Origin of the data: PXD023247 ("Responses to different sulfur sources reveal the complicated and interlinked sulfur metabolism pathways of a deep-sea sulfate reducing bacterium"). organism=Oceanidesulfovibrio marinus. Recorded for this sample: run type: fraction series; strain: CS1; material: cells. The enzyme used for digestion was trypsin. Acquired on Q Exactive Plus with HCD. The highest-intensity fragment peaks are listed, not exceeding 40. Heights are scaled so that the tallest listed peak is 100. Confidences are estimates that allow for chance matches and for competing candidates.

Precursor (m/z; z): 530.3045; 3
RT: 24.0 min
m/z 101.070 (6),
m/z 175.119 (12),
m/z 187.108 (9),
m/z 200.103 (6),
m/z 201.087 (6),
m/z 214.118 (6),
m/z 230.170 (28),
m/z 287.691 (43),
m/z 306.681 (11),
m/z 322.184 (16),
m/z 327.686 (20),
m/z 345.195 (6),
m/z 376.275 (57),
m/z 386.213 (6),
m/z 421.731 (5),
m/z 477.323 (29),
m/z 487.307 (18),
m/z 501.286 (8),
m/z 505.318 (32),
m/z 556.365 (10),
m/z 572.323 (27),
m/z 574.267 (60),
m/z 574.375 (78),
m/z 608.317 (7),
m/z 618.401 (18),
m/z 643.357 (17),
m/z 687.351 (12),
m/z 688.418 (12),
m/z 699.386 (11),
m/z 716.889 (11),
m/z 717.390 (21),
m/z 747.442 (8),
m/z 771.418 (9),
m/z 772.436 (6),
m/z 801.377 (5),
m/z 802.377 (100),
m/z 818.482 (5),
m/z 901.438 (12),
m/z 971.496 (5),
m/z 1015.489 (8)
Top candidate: [TMT6plex]-AAEAAQAEIEK[TMT6plex]
Confidence: 99%
PTMs: a TMT 6/10/11-plex tag on the N-terminus and a TMT 6/10/11-plex tag on K11; Theoretical neutral mass: 1587.8874 Da; Explained intensity: 31%; Bond coverage: 8 of 10; Precursor neutral mass: 1587.892 Da
Fragment ions:
101.070  imm. Q
230.170  tag ion
376.275  y1
487.307  y2-H2O
501.286  b3
505.318  y2
572.323  b4
618.401  y3
643.357  b5
747.442  y4
771.418  b6
818.482  y5
971.496  b8
Another precursor seems to contribute: [TMT6plex]-DNDIDVNPTK[TMT6plex] (3+, m/z 530.29): y2 477.323, b3 574.267, y3 574.375, b4 687.351, y4 688.418, b5 802.377, b7 1015.489